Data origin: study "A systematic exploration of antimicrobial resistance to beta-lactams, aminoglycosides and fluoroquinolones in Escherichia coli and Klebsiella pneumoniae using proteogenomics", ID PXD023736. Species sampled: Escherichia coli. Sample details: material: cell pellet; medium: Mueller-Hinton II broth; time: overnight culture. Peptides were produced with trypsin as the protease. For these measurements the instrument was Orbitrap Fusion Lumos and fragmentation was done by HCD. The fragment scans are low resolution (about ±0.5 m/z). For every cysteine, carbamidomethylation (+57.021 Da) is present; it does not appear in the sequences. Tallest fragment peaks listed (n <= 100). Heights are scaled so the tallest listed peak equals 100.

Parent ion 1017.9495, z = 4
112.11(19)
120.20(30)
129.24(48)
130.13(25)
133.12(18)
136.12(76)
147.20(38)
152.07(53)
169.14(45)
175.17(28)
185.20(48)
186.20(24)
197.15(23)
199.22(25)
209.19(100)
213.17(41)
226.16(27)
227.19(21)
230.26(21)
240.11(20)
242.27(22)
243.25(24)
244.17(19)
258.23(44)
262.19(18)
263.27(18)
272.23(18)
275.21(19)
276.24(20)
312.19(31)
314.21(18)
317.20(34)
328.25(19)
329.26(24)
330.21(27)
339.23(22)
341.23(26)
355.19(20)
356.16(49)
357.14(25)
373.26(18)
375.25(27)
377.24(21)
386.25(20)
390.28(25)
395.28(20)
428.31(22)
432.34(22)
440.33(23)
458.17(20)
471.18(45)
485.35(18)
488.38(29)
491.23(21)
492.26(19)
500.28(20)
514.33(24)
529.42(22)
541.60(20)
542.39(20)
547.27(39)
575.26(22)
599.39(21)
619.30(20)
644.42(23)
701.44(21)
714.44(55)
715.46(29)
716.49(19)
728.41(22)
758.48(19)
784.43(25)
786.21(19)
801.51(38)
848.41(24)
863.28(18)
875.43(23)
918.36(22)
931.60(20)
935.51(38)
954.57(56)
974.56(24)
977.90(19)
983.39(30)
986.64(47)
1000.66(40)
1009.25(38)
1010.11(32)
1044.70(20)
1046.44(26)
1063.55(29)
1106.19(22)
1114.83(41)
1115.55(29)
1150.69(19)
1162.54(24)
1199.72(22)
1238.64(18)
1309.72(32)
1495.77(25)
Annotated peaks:
* 147.20 = y1+ +K
* 276.24 = y2+ +E
* 375.25 = y3+ +V
* 488.38 = y4+ +L
* 714.44 = y6+ +PE
* 801.51 = y7+ +S
* 986.64 = y9+ +GQ
* 644.42 = y12++ +SDV
* 1114.83 = y21++
* 1009.25 = y27+++
* 213.17 = b2+ +LV
* 341.23 = b3+ +Q
* 784.43 = b8+
* 931.60 = b9+ +M(+15.99)
* 1044.70 = b10+ +I
* 129.24 = y1-H2O+
* 258.23 = y2-H2O+
* 599.39 = y5-H2O+
* 185.20 = a2+
* 120.20 = imm F
* 715.46 = y6+ isotope
Candidate: LVQEAGADM(+15.99)IECNFSCPQMTSHAMGSDVGQSPELVEK (about even); LVQEAGADMIECNFSCPQMTSHAM(+15.99)GSDVGQSPELVEK (less likely); LVQEAGADMIECNFSCPQM(+15.99)TSHAMGSDVGQSPELVEK (less likely)
The site of the modification is ambiguous.
From protein: NAD-dependent dihydropyrimidine dehydrogenase subunit PreA (preA, Q8X643) | Protein positions: 122-158 | Species: Escherichia coli | Observed mass: 4067.769 Da